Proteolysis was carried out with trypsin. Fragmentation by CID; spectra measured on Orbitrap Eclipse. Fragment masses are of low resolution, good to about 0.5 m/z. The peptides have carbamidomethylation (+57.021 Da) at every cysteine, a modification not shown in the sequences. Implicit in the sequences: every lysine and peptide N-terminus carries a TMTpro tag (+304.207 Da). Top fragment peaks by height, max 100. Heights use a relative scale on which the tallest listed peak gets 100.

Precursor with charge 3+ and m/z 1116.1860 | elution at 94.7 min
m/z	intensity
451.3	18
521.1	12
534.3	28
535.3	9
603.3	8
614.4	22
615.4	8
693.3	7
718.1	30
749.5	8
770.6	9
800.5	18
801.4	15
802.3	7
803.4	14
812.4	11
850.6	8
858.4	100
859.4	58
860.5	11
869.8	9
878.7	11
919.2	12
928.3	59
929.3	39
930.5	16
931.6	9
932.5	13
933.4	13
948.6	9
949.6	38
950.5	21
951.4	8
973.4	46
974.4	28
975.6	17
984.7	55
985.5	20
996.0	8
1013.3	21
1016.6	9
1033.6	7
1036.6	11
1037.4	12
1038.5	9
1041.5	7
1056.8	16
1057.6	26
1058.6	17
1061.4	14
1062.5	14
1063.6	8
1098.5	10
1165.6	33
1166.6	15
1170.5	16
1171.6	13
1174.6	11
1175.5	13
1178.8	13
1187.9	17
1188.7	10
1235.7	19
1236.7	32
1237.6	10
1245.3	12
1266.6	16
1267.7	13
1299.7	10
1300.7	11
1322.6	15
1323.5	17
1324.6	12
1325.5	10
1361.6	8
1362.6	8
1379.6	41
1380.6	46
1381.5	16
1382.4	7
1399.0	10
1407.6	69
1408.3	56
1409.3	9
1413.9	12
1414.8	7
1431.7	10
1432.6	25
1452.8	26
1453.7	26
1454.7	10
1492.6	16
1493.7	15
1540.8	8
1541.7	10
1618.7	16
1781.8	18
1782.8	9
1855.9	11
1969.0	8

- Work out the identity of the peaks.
  534.3 y4+; 535.3 y4+ isotope; 749.5 b4+; 850.6 b5+; 858.4 y7+; 859.4 y7+ isotope; 878.7 b13++; 919.2 b14-H2O++; 928.3 b14++; 949.6 b6+; 950.5 b6+ isotope; 973.4 y8+; 974.4 y8+ isotope; 984.7 b15++; 1013.3 b16++; 1036.6 b7+; 1056.8 b17++; 1165.6 b8+; 1166.6 b8+ isotope; 1178.8 b19-H2O++; 1187.9 b19++; 1235.7 y10+; 1245.3 b20++; 1266.6 b9+; 1267.7 b9+ isotope; 1299.7 y23++; 1322.6 y11+; 1361.6 y12-H2O+; 1379.6 y12+; 1407.6 y25++ or b23++; 1452.8 b10+; 1453.7 b10+ isotope; 1492.6 y13+; 1493.7 y13+ isotope

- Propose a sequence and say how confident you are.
  DISETVSETWSTDVLGSDFDPNIDEDR (99%)

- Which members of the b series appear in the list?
  b4, b5, b6, b7, b8, b9, b10, b13, b14, b15, b16, b17, b19 and b20.